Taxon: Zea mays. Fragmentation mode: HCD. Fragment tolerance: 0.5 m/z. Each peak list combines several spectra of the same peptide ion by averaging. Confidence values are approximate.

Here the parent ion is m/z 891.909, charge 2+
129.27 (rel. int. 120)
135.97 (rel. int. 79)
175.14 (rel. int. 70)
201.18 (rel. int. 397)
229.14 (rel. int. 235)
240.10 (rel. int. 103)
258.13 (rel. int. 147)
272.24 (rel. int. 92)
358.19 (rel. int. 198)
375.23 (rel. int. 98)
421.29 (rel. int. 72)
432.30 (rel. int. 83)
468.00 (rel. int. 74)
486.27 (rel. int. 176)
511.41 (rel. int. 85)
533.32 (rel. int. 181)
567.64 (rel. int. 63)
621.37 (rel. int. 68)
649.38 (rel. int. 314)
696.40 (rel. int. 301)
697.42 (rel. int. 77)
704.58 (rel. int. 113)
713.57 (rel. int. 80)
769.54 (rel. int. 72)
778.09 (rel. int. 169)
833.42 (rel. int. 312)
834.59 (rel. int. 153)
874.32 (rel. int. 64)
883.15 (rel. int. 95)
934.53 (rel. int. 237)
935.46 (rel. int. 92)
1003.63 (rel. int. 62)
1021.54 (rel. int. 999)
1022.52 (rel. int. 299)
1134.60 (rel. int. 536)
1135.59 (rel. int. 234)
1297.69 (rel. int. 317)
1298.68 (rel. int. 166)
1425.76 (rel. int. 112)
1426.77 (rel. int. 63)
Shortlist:
#1 DLEQYISTHYTC[Carbamidomethyl]PR [99%]
Modifications: carbamidomethylation on C12 | Formula: C77H115N21O26S | Calculated monoisotopic mass: 1781.8043 Da | Bonds covered: 12 of 13 | Order taken from the database: D1-L2
What each peak is:
1021.54	y8+
1134.60	y9+
201.18	a2+
1297.69	y10+
649.38	b5+
833.42	y6+
696.40	y5+
1022.52	y8+ 13C
934.53	y7+
229.14	b2+
1135.59	y9+ 13C
358.19	b3+
533.32	y4+
486.27	b4+
778.09	y12++
1298.68	y10+ 13C
704.58	y11-H2O++
1425.76	y11+
883.15	parent-H2O++
272.24	y2+
935.46	y7+ 13C
511.41	y8++
432.30	y3+
713.57	y11++
135.97	imm. Y
697.42	y5+ 13C
468.00	y7++
175.14	y1+
621.37	a5+
567.64	y9++
1426.77	y11+ 13C
1003.63	y8-H2O+